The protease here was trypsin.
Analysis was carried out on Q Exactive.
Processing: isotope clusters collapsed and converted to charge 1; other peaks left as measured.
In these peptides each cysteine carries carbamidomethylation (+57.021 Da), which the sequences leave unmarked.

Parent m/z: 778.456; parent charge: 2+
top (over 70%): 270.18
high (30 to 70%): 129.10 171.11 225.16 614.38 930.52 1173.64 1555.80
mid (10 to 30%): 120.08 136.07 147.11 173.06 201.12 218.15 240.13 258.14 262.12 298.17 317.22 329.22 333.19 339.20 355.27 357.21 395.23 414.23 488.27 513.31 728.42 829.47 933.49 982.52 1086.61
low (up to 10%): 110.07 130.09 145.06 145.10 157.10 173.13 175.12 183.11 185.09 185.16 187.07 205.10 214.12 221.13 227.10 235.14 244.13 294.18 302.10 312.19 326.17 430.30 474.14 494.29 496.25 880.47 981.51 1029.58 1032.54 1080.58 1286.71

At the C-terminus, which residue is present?
K = lysine.

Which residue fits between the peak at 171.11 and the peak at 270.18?
Here the gap is 99.07, a match for valine (V) with its residue mass of 99.07.

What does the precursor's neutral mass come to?
By the relation M = (m/z − 1.00728) × 2, M is 1554.897 Da.

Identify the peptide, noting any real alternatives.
{"IGVLSGVTTNPSLVAK": "firm"}

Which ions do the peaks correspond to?
| m/z | ion |
|---|---|
| 129.10 | y1-H2O |
| 130.09 | y1-NH3 |
| 145.06 | internal SG |
| 147.11 | y1 |
| 157.10 | internal GV |
| 171.11 | b2 |
| 185.09 | internal PS |
| 201.12 | y2-NH3 |
| 218.15 | y2 |
| 240.13 | internal LSG-H2O |
| 244.13 | internal SGV |
| 258.14 | internal LSG |
| 270.18 | b3 |
| 298.17 | internal PSL |
| 317.22 | y3 |
| 357.21 | internal GVLS |
| 430.30 | y4 |
| 614.38 | y6 |
| 728.42 | y7 |
| 829.47 | y8 |
| 930.52 | y9 |
| 1086.61 | y11 |
| 1173.64 | y12 |
| 1286.71 | y13 |

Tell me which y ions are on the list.
y1, y2, y3, y4, y6, y7, y8, y9, y11, y12 and y13.

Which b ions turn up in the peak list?
b2 and b3.